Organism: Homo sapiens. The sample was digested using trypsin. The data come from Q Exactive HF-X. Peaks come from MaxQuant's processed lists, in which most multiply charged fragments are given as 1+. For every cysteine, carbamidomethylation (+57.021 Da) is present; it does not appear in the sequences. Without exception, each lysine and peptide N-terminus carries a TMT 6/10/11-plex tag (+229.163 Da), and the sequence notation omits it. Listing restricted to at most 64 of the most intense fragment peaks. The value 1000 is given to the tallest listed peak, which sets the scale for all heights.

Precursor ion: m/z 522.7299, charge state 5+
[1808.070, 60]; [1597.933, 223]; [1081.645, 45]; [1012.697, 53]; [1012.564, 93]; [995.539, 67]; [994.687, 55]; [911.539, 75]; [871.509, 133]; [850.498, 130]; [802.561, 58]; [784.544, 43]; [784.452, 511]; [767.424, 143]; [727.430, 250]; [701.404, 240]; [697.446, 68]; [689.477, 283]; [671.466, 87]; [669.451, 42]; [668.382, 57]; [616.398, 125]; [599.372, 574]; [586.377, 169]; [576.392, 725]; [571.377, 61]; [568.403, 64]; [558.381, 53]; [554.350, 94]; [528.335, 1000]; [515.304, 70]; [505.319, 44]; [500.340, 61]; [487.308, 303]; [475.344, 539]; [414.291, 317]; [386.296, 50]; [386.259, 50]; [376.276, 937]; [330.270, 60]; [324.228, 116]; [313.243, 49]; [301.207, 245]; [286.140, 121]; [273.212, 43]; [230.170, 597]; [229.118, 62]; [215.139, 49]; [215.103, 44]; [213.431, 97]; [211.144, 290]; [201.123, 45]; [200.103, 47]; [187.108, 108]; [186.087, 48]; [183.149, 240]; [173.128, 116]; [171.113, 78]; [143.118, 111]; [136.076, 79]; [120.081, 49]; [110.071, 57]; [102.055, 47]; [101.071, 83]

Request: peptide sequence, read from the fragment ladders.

Taking the precursor at m/z 522.7299 with its charge of 5+, we get a neutral mass of 2608.613 Da.

y series read C-terminus first; origin at water plus a proton (19.018):
y1 376.276: +357.258 = K(+229.16)
y2 475.344: +99.068 = V
y3 576.392: +101.048 = T
y4 689.477: +113.085 = L/I
y5 802.561: +113.084 = L/I
y7 1012.697: +210.136 = a gap (could be L/I + P, in either order)
Remainder from the last y ion to MH+: 1596.92 = a stretch that the mass alone does not identify

b series, N-terminal end first, starting from the mass of a proton (1.007):
b1 301.207: +300.200 = A with the terminal +229.16
b2 414.291: +113.084 = L/I
b3 528.335: +114.044 = N
b4 599.372: +71.037 = A
b5 727.430: +128.058 = Q
b6 784.452: +57.022 = G
b8 1012.564: +228.112 = a gap (could be D + L/I, or E + V, or M + P, in either order)
b ion 1597.933: +585.369 = a stretch that the mass alone does not identify
b ion 1808.070: +210.137 = a gap (could be L/I + P, in either order)

The steps fix ALNAQG<228.112><585.369><210.137>LLTVK, where a mass stands for residues that they leave open. L = Leu or Ile.

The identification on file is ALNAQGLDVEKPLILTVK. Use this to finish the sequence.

Gap 228.112 -> LD (228.111)
Gap 585.369 -> VEK(tmt) (585.369)
Gap 210.137 -> PL (210.137)
Peptide mass: 2608.614 Da (calculated).

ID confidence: near certain
Peak assignments: 376.28 (y1), 475.34 (y2), 576.39 (y3), 689.48 (y4), 802.56 (y5), 1012.70 (y7), 500.34 (y9+++), 301.21 (b1), 414.29 (b2), 528.34 (b3), 599.37 (b4), 727.43 (b5), 784.45 (b6), 1012.56 (b8), 1597.93 (b11), 1808.07 (b13), 558.38 (y3-H2O), 671.47 (y4-H2O), 784.54 (y5-H2O), 994.69 (y7-H2O), 767.42 (b6-NH3), 995.54 (b8-NH3), 273.21 (a1), 386.30 (a2), 571.38 (a4), 143.12 (GL-CO internal), 171.11 (GL internal), 173.13 (TV-CO internal), 183.15 (PL-CO internal), 186.09 (NA internal), 187.11 (DV-CO internal), 200.10 (AQ internal), 201.12 (TV internal), 211.14 (PL internal), 215.10 (DV internal), 215.14 (LT internal), 229.12 (LD internal), 286.14 (GLD internal), 324.23 (PLI internal), 487.31 (EK internal), 568.40 (KPL internal), 586.38 (VEK internal), 697.45 (EKPL internal), 701.40 (DVEK internal), 101.07 (imm Q), 102.06 (imm E), 230.17 (tag ion)